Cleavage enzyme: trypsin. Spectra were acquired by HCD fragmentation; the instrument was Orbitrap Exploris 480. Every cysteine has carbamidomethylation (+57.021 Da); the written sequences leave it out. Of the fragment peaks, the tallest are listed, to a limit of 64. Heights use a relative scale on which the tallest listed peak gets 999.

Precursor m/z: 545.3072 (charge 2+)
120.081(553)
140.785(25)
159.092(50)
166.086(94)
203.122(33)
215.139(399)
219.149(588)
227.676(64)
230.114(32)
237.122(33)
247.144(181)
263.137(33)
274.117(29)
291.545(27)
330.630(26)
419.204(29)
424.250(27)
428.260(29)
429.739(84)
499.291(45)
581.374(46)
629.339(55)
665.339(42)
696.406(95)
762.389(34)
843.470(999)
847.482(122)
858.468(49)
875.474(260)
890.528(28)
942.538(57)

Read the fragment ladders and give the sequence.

The precursor has m/z 545.3072 and charge 2+, which gives a neutral mass of 1088.600 Da.

y ions in order from the C-terminus, measured from water plus a proton (19.018):
y2 215.139: +196.121 = a gap (could be P + V, in either order)
y 581.374: +366.235 = a stretch that the mass alone does not identify
y 696.406: +115.032 = D
y 843.470: +147.064 = F
y 942.538: +99.068 = V
Final y -> MH+: 147.07 = F

From the N-terminus, the b series, with one proton (1.007) as its origin:
b2 247.144: +246.137 = a gap (could be F + V, in either order)
b 665.339: +418.195 = a stretch that the mass alone does not identify
b 762.389: +97.050 = P
b 875.474: +113.085 = L/I
Subtracting water and the last b ion from MH+: 196.12 = a gap (could be P + V, in either order)

b 665.339 plus y 581.374 differs from the neutral mass plus two protons by 156.10 = R

So far the sequence reads FVFDRPL[196.121 Da], with masses in place of the unread parts. I and L are not distinguished.

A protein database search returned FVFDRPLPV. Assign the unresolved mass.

PV accounts for the 196.121 gap (calc. 196.121).
Its calculated mass is 1088.602 Da, and the precursor gives 1088.600.

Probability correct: 0.99
Identified fragments: immonium F 120.081; y2 215.139; a2 219.149; b2 247.144; int(FDR) 419.204; y5 581.374; b5 665.339; y6 696.406; b6 762.389; y7 843.470; a7 847.482; b7 875.474; y8 942.538